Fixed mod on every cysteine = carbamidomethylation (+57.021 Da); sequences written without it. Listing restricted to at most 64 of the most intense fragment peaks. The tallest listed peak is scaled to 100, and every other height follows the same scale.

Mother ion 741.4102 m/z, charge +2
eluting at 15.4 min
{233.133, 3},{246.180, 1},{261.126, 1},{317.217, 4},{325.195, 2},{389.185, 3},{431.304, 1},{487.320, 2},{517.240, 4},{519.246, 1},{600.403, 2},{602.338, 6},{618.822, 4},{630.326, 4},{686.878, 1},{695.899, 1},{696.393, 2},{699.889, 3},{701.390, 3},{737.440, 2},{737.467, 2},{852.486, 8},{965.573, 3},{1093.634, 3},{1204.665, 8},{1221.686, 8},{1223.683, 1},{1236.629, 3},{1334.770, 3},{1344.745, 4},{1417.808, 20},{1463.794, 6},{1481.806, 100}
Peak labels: 246.180 [y2+ +VK] | 317.217 [y3+ +A] | 487.320 [y5+ +GI] | 600.403 [y6+ +I] | 737.467 [y7+ +H] | 852.486 [y8+ +D] | 965.573 [y9+ +I] | 1093.634 [y10+ +Q] | 1221.686 [y11+ +Q] | 1334.770 [y12+ +I] | 261.126 [b2+ +M(+15.99)I] | 389.185 [b3+ +Q] | 517.240 [b4+ +Q] | 630.326 [b5+ +I] | 1236.629 [b11+] | 618.822 [b11++] | 1204.665 [y11-NH3+] | 602.338 [y11-H2O++] | 233.133 [a2+] | 1481.806 [parent+]
Sequence: M(+15.99)IQQIDHIGIAVK
Chance of being right: 0.99
Not ruled out: none found
PTMs: oxidation on M1 | Explained intensity: 78% | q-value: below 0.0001 | From protein: Methylmalonyl-CoA epimerase (Amuc_0200, B2UM95) | Residues: 1-13 | Organism: Akkermansia muciniphila | Neutral mass: 1480.806 Da

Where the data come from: Source organism: Akkermansia muciniphila ATCC BAA-835. Sample details: strain: ATCC BAA-835; treatment: monoculture; medium: BHI base medium; material: cell pellet; time: 24 h. Protease: trypsin. The instrument in this experiment was timsTOF Pro.